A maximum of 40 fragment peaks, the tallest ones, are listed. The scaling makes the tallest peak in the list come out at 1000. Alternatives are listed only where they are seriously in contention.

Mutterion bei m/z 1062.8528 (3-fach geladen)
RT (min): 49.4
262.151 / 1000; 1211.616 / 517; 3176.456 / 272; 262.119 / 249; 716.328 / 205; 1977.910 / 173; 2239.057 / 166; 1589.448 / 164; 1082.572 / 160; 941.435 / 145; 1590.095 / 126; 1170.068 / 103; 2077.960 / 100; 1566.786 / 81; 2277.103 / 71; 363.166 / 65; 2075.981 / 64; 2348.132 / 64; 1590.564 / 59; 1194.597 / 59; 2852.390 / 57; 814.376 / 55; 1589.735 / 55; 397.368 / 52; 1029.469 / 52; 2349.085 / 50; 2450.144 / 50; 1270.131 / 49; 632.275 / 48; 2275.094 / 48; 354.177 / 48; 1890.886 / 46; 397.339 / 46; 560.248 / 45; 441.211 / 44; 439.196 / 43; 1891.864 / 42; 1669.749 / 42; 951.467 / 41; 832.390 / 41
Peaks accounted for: 262.119 b2, 262.151 y2, 354.177 internal-PQQ, 363.166 b3, 441.211 internal-SPQQ, 560.248 b5-H2O, 632.275 b6-NH3, 716.328 y6, 832.390 b8-NH3, 1082.572 y9, 1194.597 y10-NH3, 1211.616 y10, 2239.057 y20
Candidate sequences:
1) FNTNTASIVSPQQISSNADEPLRPQNDSR (0.90)
Calculated monoisotopic mass: 3185.5337 Da
Precursor error: +0.9 ppm
Cleavages seen: 7 of 28
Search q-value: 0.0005
Organism: Schistosoma mansoni
Observed mass: 3185.537 Da
Order not shown by the fragments: F1-N2, N4-V9, S10-D19, P21-R23, P24-D27, S28-R29

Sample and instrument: Species of origin: Schistosoma mansoni. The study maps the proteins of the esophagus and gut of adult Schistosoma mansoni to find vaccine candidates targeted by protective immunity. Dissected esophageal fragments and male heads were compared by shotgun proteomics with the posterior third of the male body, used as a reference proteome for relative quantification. Experimental condition: material: esophageal fragment; time: adult, 45 days after mouse infection. Protein digestion was performed with trypsin.